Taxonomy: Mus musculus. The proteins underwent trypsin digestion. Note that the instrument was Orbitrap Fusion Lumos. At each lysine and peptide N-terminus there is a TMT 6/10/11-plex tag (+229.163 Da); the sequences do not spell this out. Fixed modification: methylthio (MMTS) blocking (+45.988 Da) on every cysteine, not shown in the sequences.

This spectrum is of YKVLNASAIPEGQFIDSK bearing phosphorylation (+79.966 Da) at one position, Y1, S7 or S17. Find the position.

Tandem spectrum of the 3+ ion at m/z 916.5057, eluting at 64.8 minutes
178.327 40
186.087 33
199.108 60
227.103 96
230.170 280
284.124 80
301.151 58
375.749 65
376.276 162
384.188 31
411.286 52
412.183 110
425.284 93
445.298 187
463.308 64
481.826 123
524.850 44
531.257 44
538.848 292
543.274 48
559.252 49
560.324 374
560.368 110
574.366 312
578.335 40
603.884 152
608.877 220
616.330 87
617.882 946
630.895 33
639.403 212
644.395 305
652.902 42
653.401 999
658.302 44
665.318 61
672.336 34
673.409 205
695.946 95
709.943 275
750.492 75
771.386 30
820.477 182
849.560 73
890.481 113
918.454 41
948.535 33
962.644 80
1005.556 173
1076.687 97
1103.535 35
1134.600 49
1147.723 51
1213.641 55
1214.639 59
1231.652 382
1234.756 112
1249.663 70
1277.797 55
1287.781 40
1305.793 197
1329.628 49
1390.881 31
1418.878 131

With the modification at S17, the peptide reads YKVLNASAIPEGQFIDS[Phospho]K. Checked against b(7)(2+) at 617.882, b(8)(2+) at 653.401 and b(9)(2+) at 709.943: S17 fits, no fit for S7. Compatible with b(6)(2+) at 574.366, b(7)(2+) at 617.882 and b(8)(2+) at 653.401: S17. Not compatible: Y1.

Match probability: 0.99
Ions assigned:
* 186.087 = internal NA
* 199.108 = internal PE-CO
* 227.103 = internal PE
* 230.170 = intact tag
* 284.124 = internal PEG
* 375.749 = b(2)(2+)
* 376.276 = y(1)
* 412.183 = internal PEGQ
* 425.284 = b(3)(2+)
* 445.298 = y(2)-H3PO4
* 481.826 = b(4)(2+)
* 538.848 = b(5)(2+)
* 543.274 = y(2)
* 559.252 = internal PEGQF
* 560.324 = y(3)-H3PO4
* 574.366 = b(6)(2+)
* 608.877 = b(7)-H2O(2+)
* 616.330 = y(9)-H3PO4(2+)
* 617.882 = b(7)(2+)
* 644.395 = b(8)-H2O(2+)
* 653.401 = b(8)(2+)
* 658.302 = y(3)
* 665.318 = y(9)(2+)
* 672.336 = internal PEGQFI
* 673.409 = y(4)-H3PO4
* 709.943 = b(9)(2+)
* 750.492 = b(2)
* 771.386 = y(4)
* 820.477 = y(5)-H3PO4
* 849.560 = b(3)
* 918.454 = y(5)
* 948.535 = y(6)-H3PO4
* 962.644 = b(4)
* 1005.556 = y(7)-H3PO4
* 1076.687 = b(5)
* 1103.535 = y(7)
* 1134.600 = y(8)-H3PO4
* 1147.723 = b(6)
* 1231.652 = y(9)-H3PO4
* 1234.756 = b(7)
* 1277.797 = a(8)
* 1287.781 = b(8)-H2O
* 1305.793 = b(8)
* 1329.628 = y(9)
* 1390.881 = a(9)
* 1418.878 = b(9)